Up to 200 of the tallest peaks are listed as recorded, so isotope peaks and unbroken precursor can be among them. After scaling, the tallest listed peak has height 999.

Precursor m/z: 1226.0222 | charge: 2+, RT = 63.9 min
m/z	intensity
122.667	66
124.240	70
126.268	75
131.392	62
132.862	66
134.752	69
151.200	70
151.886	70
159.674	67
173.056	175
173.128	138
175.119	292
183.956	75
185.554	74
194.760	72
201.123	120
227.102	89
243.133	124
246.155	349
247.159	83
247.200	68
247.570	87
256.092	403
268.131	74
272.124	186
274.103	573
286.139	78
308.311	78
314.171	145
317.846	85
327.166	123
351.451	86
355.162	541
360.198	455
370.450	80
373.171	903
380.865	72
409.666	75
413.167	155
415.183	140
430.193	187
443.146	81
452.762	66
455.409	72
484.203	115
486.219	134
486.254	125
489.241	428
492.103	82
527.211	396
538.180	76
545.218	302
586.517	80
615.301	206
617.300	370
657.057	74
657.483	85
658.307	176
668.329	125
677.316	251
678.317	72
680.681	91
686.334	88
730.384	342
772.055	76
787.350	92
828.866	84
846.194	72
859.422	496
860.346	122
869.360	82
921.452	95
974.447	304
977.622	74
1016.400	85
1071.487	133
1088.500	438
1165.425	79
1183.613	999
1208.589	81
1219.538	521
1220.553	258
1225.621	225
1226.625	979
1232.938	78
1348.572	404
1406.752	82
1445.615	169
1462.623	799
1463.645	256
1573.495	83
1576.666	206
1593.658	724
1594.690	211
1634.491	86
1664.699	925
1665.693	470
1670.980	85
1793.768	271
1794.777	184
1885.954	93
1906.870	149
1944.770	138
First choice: [Carbamyl]-ETVGDLEAMNEMNDELQENAR
Confidence: confident, 99%
Mods: carbamylation on the N-terminus
Elemental formula: C96H155N29O42S2
Mass error: -1.1 ppm
Share of listed intensity explained: 57%
Bonds covered: 20 of 20
Protein's organism: Homo sapiens
Neutral mass: 2450.030 Da
Fragment annotation: y14 = 1664.70; b3 = 373.17; y12 = 1462.62; y13 = 1593.66; b2 = 274.10; b3-H2O = 355.16; y10 = 1219.54; y7 = 859.42; y14 isotope = 1665.69; y3 = 360.20; y9 = 1088.50; y4 = 489.24; y11 = 1348.57; b2-H2O = 256.09; b5-H2O = 527.21; y5 = 617.30; y2 = 246.16; y6 = 730.38; y8 = 974.45; b5 = 545.22; y1 = 175.12; b4 = 430.19; internal VGD = 272.12; b6 = 658.31; b1 = 173.06; internal LEA = 314.17; internal GDLE = 415.18; internal TV-CO = 173.13; internal DELQ = 486.22; internal LE = 243.13; internal TV = 201.12; b7 = 787.35; y2 isotope = 247.16; internal GDL = 286.14

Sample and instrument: The origin of the sample is Homo sapiens. Recorded for this sample: clinical group: histologically normal; time: adult; material: monocytes; extract: basic reversed-phase peptide fractionation; method: basic reversed-phase fractionation, LTQ Orbitrap Elite; fraction: 12. The enzyme used for digestion was trypsin. How were the ions fragmented? By HCD.